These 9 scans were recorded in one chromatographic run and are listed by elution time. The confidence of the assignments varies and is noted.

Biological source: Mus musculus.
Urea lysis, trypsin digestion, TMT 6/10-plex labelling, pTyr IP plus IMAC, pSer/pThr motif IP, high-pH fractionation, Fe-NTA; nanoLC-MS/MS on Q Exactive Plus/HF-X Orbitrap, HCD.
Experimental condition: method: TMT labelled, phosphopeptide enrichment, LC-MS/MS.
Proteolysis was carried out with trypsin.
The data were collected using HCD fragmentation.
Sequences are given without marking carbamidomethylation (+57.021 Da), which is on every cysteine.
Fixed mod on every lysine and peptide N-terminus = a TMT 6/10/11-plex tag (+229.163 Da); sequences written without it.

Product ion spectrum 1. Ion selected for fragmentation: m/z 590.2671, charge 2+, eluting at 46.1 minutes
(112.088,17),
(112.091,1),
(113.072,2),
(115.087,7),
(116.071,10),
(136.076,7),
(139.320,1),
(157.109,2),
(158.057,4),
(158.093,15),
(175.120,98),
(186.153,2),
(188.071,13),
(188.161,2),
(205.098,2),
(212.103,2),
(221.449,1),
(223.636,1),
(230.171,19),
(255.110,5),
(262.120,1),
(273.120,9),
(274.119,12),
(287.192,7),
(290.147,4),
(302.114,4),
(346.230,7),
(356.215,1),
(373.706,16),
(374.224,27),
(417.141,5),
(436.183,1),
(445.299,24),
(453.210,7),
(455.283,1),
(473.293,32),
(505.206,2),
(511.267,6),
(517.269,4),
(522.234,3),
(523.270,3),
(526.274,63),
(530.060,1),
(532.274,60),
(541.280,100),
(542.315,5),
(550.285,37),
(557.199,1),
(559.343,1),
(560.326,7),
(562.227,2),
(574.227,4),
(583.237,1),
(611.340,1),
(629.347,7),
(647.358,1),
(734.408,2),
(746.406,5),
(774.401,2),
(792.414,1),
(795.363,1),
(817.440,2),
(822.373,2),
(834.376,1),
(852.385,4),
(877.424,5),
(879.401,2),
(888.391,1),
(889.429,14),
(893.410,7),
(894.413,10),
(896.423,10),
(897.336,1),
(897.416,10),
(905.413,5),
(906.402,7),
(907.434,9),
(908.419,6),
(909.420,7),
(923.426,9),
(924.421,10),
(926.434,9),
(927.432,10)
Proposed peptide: GSVSS[Phospho]YDR (confidence 95%)
Explained intensity: 50%; From protein: Protein kinase C and casein kinase substrate in neurons protein 1 (Pacsin1, Q61644); Position in protein: 342-349; Protein's organism: Mus musculus; Neutral mass: 1178.520 Da
Ion assignments: 541.280 precursor-H3PO4++; 175.120 y1+; 473.293 b3+; 374.224 b2+; 445.299 a3+; 230.171 intact tag; 112.088 R-NH3 immonium; 158.093 y1-NH3+; 907.434 b7-H3PO4+; 273.120 y2-NH3+; 629.347 b5-H3PO4+; 287.192 b1+; 136.076 Y immonium; 346.230 a2+; 560.326 b4+; 453.210 y3+; 542.315 b4-H2O+; 290.147 y2+; 522.234 y4-H3PO4+; 157.109 y1-H2O+; 356.215 b2-H2O+; 792.414 b6-H3PO4+; 455.283 b3-H2O+; 795.363 y7-H3PO4+; 436.183 y3-NH3+

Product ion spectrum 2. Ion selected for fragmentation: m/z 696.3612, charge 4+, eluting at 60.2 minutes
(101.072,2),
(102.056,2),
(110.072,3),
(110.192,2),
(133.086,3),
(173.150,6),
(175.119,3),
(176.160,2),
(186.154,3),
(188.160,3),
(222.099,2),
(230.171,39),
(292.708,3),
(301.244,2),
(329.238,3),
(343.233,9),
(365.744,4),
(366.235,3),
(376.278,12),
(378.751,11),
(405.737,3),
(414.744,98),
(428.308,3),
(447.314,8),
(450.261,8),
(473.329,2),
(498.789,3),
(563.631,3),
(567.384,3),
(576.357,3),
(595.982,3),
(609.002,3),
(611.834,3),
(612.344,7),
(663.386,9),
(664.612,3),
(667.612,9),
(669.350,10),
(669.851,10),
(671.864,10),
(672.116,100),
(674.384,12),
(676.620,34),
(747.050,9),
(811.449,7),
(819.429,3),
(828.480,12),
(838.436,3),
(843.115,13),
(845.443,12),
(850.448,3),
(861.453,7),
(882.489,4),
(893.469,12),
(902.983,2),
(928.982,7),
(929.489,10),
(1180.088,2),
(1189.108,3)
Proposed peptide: VVREDAPPEDKES[Phospho]ESEAK (confidence 95%)
Explained intensity: 53%; From protein: Phosphatidate cytidylyltransferase 2 (Cds2, Q99L43); Position in protein: 8-25; Protein's organism: Mus musculus; Neutral mass: 2781.416 Da
Ion assignments: 414.744 b5++; 230.171 intact tag; 893.469 y12-H3PO4++; 376.278 y1+; 674.384 y8-H3PO4++; 828.480 b5+; 929.489 y13-H3PO4++ 13C; 669.851 b10++ 13C; 671.864 precursor-H3PO4++++; 669.350 b10++; 663.386 y4+; 447.314 y2+; 450.261 b6++; 861.453 y6-H3PO4+; 811.449 b5-NH3+; 928.982 y13-H3PO4++; 882.489 b6-NH3+; 292.708 b3++; 329.238 b1+; 428.308 b2+; 611.834 b9++; 567.384 b3-NH3+; 498.789 b7++; 576.357 y3+; 405.737 b5-H2O++; 301.244 a1+; 102.056 E immonium

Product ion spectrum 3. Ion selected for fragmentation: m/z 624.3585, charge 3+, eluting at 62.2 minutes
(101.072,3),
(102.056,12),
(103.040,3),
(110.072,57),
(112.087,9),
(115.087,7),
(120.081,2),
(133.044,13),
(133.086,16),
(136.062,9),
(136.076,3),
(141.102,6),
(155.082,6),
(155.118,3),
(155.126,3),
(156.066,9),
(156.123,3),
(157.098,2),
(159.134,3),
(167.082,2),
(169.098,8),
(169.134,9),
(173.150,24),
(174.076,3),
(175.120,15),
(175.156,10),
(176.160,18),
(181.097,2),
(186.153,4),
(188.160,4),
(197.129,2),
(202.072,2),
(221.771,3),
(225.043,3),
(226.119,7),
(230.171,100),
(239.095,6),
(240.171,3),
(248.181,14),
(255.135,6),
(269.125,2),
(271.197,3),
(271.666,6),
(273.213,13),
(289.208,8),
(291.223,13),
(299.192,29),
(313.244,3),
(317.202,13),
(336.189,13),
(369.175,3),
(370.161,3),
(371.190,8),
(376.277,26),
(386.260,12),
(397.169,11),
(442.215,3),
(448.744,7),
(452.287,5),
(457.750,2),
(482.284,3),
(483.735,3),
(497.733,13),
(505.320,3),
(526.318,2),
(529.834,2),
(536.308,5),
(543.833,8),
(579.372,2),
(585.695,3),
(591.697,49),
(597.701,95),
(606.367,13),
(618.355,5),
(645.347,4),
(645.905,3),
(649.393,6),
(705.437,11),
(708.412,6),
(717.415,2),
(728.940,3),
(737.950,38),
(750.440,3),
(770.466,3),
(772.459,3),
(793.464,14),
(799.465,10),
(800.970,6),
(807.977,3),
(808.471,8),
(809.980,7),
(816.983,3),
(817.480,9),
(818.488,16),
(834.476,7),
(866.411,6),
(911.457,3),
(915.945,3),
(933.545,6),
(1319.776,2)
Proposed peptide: S[Phospho]PSKVEVTEK (confidence 95%); alternatively SPS[Phospho]KVEVTEK (confidence 5%)
Explained intensity: 29%; From protein: Phospholipid transfer protein C2CD2L (C2cd2l, Q80X80); Position in protein: 468-477; Protein's organism: Mus musculus; Neutral mass: 1870.054 Da
Ion assignments (best match): 230.171 intact tag; 591.697 precursor-H3PO4+++; 737.950 y9++; 376.277 y1+; 606.367 y3+; 102.056 E immonium; 397.169 b1+; 705.437 y4+; 834.476 y5+; 933.545 y6+; 618.355 precursor-H2O+++; 645.905 y7++; 505.320 y2+; 369.175 a1+; 728.940 y9-H2O++

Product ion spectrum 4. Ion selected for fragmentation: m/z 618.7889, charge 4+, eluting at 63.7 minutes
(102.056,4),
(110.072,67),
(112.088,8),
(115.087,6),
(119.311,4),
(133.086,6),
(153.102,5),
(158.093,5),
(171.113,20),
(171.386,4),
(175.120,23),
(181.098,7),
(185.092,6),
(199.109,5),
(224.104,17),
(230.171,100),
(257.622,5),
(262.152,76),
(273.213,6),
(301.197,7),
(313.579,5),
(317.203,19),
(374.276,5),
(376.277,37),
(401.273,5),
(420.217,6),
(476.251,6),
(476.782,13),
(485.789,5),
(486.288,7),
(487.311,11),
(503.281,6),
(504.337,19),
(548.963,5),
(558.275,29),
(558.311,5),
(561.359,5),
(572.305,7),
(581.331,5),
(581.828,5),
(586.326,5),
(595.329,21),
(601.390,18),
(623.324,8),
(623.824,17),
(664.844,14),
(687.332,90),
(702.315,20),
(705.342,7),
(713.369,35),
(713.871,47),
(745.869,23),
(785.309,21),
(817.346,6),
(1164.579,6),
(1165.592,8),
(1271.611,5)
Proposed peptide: SWS[Phospho]DPTPM[Oxidation]KADTSHDSR (confidence 85%); alternatively SWSDPT[Phospho]PM[Oxidation]KADTSHDSR (confidence 15%)
Explained intensity: 49%; From protein: NMDA receptor synaptonuclear signaling and neuronal migration factor (Nsmf, Q99NF2); Position in protein: 292-308; Protein's organism: Mus musculus; Neutral mass: 2471.126 Da
Ion assignments (best match): 230.171 intact tag; 687.332 b4-H3PO4+; 262.152 y2+; 110.072 H immonium; 175.120 y1+; 785.309 b4+; 702.315 y6+; 317.203 b1+; 112.088 R-NH3 immonium; 623.324 y9++; 572.305 b3-H3PO4+; 817.346 y7+; 503.281 b2+; 158.093 y1-NH3+; 257.622 y4++

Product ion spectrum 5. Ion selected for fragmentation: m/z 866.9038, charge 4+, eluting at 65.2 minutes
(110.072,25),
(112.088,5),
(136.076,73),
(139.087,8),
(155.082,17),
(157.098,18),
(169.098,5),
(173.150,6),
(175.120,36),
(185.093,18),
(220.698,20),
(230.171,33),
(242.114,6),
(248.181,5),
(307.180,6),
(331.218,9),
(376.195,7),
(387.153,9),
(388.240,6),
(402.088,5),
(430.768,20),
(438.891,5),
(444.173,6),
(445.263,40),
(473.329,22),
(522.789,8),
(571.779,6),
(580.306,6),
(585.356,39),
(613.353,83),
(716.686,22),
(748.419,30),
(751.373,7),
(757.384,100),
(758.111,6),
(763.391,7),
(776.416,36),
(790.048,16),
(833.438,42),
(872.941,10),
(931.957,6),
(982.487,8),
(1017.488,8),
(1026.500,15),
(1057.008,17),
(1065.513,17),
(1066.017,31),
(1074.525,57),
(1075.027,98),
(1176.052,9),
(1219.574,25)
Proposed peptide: TGGPAYGPSSDPSTAS[Phospho]ETESEKREESNR (confidence 35%); alternatively TGGPAYGPSSDPSTASETES[Phospho]EKREESNR (confidence 25%); alternatively TGGPAYGPSSDPSTASET[Phospho]ESEKREESNR (confidence 20%); alternatively TGGPAYGPSSDPST[Phospho]ASETESEKREESNR (confidence 5%)
From protein: RNA-binding protein FXR2 (Fxr2, Q9WVR4); Position in protein: 440-467; Protein's organism: Mus musculus; Neutral mass: 3463.586 Da
Ion assignments (best match): 1075.027 y17-H3PO4++ 13C; 613.353 b5+; 136.076 Y immonium; 1074.525 y17-H3PO4++; 833.438 b7+; 445.263 b3+; 585.356 a5+; 175.120 y1+; 776.416 b6+; 230.171 intact tag; 748.419 a6+; 1219.574 b11+; 387.153 internal PSSD; 331.218 b1+; 982.487 y15-H3PO4++; 376.195 y3+; 388.240 b2+; 931.957 y14-H3PO4++; 242.114 internal GPS; 112.088 R-NH3 immonium

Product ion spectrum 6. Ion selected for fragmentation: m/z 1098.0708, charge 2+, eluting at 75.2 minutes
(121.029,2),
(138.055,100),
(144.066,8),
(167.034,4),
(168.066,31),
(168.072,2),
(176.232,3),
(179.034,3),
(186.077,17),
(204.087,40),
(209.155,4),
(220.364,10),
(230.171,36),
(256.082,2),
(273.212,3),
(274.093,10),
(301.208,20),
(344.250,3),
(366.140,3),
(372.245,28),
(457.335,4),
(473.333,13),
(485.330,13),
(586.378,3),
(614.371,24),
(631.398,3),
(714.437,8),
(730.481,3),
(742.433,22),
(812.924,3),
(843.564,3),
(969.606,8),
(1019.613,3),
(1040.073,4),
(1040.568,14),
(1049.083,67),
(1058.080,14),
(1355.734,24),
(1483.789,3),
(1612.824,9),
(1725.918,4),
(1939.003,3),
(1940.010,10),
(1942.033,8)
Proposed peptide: AALEQPCEGS[Phospho]LTRPK (confidence 99%)
Explained intensity: 50%; From protein: Complexin-2 (Cplx2, P84086); Position in protein: 84-98; Protein's organism: Mus musculus; Neutral mass: 2194.127 Da
Ion assignments: 1049.083 precursor-H3PO4++; 230.171 intact tag; 372.245 b2+; 1355.734 y10-H3PO4+; 614.371 b4+; 742.433 b5+; 301.208 b1+; 473.333 y2+; 485.330 b3+; 1612.824 y12-H3PO4+; 969.606 y7-H3PO4+; 714.437 a5+; 457.335 a3+; 1725.918 y13-H3PO4+; 586.378 a4+; 730.481 y4+; 843.564 y5+; 273.212 a1+; 1483.789 y11-H3PO4+; 812.924 b13-H3PO4++; 344.250 a2+

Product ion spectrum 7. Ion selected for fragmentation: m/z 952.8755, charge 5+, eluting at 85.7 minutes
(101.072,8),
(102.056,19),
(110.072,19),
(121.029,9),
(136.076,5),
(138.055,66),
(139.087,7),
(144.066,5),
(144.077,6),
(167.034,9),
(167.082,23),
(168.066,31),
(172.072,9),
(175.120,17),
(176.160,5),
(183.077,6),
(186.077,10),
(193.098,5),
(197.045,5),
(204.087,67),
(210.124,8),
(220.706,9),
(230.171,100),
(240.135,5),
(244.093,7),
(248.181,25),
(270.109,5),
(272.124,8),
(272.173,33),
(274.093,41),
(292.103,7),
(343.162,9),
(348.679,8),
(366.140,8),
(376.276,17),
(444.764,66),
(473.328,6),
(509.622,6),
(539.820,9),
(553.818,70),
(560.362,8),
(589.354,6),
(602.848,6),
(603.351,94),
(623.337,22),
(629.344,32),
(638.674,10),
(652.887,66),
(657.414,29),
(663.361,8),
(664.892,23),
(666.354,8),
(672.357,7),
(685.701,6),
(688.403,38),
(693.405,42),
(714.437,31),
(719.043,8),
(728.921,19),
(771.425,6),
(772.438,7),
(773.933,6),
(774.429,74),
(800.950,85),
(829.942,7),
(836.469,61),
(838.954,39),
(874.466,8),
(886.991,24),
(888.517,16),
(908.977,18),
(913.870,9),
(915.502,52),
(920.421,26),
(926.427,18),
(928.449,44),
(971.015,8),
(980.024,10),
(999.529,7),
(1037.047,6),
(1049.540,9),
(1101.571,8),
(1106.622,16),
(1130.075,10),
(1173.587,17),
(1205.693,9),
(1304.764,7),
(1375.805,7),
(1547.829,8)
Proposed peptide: DKADFAVVAGDEAS[Phospho]PTTGGSSGENEGTAGSAGPCKGPPSK (confidence 90%)
Explained intensity: 62%; From protein: DNA ligase 3 (Lig3, P97386); Position in protein: 839-878; Protein's organism: Mus musculus; Neutral mass: 4759.341 Da
Ion assignments: 230.171 intact tag; 603.351 b7++; 800.950 y12++; 774.429 b11++; 553.818 b6++; 652.887 b8++; 444.764 b4++; 836.469 y13++; 915.502 y15++; 693.405 y9++; 838.954 b12++; 688.403 b9++; 272.173 y3-NH3++; 714.437 y5+; 657.414 y4+; 886.991 y14++; 664.892 y8++; 102.056 E immonium; 728.921 y10++; 908.977 b14-H3PO4++; 376.276 y1+; 1173.587 y20++; 888.517 b4+; 1106.622 b6+; 1130.075 y19++; 980.024 y16++; 1205.693 b7+; 343.162 internal VAGD; 874.466 b13++; 1101.571 y18++; 971.015 y16-H2O++; 560.362 y3+; 829.942 b12-H2O++; 244.093 internal EN; 1375.805 b9+; 772.438 y11++; 1304.764 b8+; 1037.047 y17++

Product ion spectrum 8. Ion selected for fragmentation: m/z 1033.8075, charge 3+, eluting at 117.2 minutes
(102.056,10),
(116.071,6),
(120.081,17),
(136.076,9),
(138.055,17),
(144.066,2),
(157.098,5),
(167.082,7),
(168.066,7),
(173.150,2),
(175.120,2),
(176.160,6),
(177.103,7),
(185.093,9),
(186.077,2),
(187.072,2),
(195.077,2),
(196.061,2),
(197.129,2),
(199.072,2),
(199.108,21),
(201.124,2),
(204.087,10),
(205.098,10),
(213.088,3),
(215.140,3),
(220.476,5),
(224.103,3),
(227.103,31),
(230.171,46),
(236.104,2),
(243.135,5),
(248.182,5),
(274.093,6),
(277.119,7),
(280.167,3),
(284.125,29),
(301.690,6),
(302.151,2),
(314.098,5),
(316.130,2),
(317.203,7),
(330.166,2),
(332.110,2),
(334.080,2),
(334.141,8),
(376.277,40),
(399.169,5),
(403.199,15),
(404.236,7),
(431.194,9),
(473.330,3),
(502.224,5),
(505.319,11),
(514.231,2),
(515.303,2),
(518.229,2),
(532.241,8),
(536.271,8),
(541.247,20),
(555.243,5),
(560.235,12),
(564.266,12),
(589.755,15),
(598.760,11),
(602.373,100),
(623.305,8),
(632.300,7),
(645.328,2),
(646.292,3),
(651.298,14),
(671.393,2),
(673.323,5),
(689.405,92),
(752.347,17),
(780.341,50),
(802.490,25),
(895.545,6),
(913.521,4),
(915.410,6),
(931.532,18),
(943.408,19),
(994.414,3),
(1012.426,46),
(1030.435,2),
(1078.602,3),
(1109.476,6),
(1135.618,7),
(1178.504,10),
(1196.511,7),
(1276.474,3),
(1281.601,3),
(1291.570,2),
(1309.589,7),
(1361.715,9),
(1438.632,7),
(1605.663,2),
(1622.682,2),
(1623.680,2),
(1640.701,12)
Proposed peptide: SSCSEYS[Phospho]PSIESDPEGFEISPEK (confidence 95%)
Explained intensity: 78%; From protein: Protein piccolo (Pclo, Q9QYX7); Position in protein: 1789-1811; Protein's organism: Mus musculus; Neutral mass: 3098.401 Da
Ion assignments: 602.373 y3+; 689.405 y4+; 780.341 b5+; 1012.426 b7-H3PO4+; 230.171 intact tag; 376.277 y1+; 227.103 internal PE; 284.125 internal PEG; 802.490 y5+; 199.108 internal PE-CO; 943.408 b6+; 931.532 y6+; 120.081 F immonium; 752.347 a5+; 651.298 b4+; 564.266 b3+; 560.235 internal PEGFE; 1640.701 b13-H3PO4+; 505.319 y2+; 102.056 E immonium; 205.098 internal GF; 185.093 internal PS; 136.076 Y immonium; 1361.715 y10+; 431.194 internal PEGF; 623.305 a4+; 334.141 internal EGF; 536.271 a3+; 404.236 b2+; 277.119 internal FE; 317.203 b1+; 1196.511 b9-H3PO4+; 1135.618 y8+; 1309.589 b10-H3PO4+; 177.103 internal GF-CO; 167.082 internal PS-H2O; 1438.632 b11-H3PO4+; 301.690 y3++; 915.410 a6+; 1109.476 b8-H3PO4+; 157.098 internal PS-CO; 314.098 internal ESD-H2O; 673.323 internal PEGFEI; 243.135 internal IE; 913.521 y6-H2O+; 215.140 internal IE-CO; 1078.602 y7+; 1276.474 b9-H2O+; 213.088 internal DP; 671.393 y4-H2O+; 332.110 internal ESD; 316.130 internal EGF-H2O; 201.124 internal SI; 187.072 internal EG; 330.166 internal SIE

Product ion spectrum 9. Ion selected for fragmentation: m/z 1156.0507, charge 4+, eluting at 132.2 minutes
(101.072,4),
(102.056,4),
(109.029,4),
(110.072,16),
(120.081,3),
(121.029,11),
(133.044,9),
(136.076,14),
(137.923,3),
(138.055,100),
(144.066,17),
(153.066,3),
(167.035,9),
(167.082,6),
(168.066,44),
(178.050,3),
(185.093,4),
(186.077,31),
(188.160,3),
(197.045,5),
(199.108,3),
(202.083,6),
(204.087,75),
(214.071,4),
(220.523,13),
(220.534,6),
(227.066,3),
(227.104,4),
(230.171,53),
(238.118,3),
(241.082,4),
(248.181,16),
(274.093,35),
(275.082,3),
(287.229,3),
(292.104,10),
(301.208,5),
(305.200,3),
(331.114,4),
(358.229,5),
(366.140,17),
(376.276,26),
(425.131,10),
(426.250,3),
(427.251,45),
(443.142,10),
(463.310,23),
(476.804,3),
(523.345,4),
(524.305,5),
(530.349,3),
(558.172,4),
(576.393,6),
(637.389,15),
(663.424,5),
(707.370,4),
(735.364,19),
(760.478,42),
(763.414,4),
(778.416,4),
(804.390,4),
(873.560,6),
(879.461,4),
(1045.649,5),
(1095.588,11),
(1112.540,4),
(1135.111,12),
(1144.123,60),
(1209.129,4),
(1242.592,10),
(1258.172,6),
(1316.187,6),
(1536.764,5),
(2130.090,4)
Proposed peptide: AGS[Phospho]PLCNSNLQDS[Phospho]EEDVEPPSYHLFREDATLPSLSK (confidence 85%); alternatively AGS[Phospho]PLCNS[Phospho]NLQDSEEDVEPPSYHLFREDATLPSLSK (confidence 5%)
Explained intensity: 43%; From protein: Rho GTPase-activating protein 35 (Arhgap35, Q91YM2); Position in protein: 973-1008; Protein's organism: Mus musculus; Neutral mass: 4620.174 Da
Ion assignments (best match): 1144.123 y18++; 230.171 intact tag; 427.251 b3-H3PO4+; 760.478 y5+; 376.276 y1+; 463.310 y2+; 735.364 b5+; 110.072 H immonium; 637.389 b5-H3PO4+; 136.076 Y immonium; 1135.111 y18-H2O++; 1095.588 y17++; 133.044 C(cam) immonium; 576.393 y3+; 873.560 y6+; 1258.172 y20++; 301.208 b1+; 358.229 b2+; 1045.649 y8+; 524.305 b4-H3PO4+; 663.424 y4+; 1536.764 y25-H3PO4++; 1112.540 b9-H3PO4+; 707.370 a5+; 102.056 E immonium; 101.072 Q immonium; 120.081 F immonium